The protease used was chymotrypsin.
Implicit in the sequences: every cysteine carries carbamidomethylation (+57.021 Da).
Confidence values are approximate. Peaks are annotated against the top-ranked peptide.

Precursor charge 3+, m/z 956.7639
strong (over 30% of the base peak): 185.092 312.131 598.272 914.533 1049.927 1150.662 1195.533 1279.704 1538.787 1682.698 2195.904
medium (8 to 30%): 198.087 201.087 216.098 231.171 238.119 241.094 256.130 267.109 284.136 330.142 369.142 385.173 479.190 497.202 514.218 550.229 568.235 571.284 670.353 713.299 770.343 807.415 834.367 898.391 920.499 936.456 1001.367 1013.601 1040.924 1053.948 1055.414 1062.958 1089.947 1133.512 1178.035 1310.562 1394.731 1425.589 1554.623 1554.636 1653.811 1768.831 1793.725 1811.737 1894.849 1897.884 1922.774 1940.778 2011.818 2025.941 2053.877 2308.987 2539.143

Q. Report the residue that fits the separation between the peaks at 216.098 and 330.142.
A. The spacing of 114.044 matches asparagine (N), whose residue mass is 114.043.

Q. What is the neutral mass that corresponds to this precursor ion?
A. 2867.270 Da, the result of (m/z minus 1.00728) times 3.

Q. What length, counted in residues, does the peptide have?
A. The peptide has 28 residues.

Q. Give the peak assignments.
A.
* 231.171 = y2 +VL
* 914.533 = y8
* 1013.601 = y9 +V
* 1150.662 = y10 +H
* 1279.704 = y11 +E
* 1394.731 = y12 +D
* 1538.787 = y14 +GS
* 1653.811 = y15 +D
* 1768.831 = y16 +D
* 1897.884 = y17 +E
* 2025.941 = y19 +GA
* 1178.035 = y22^2 +AEE
* 2539.143 = y24 +PS
* 216.098 = b3 +AGS
* 330.142 = b4 +N
* 1133.512 = y21-18^2
* 198.087 = b3-18
* 312.131 = b4-18
* 497.202 = b6-17
* 568.235 = b7-17
* 1310.562 = b26-18^2
* 238.119 = internal-PSA-18
* 256.130 = internal-PSA
* 385.173 = internal-PSAE
* 514.218 = internal-PSAEE

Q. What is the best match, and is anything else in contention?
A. AGSNPSAEEGAEDDGSDEHVERGIDIVL
Estimated confidence: 99%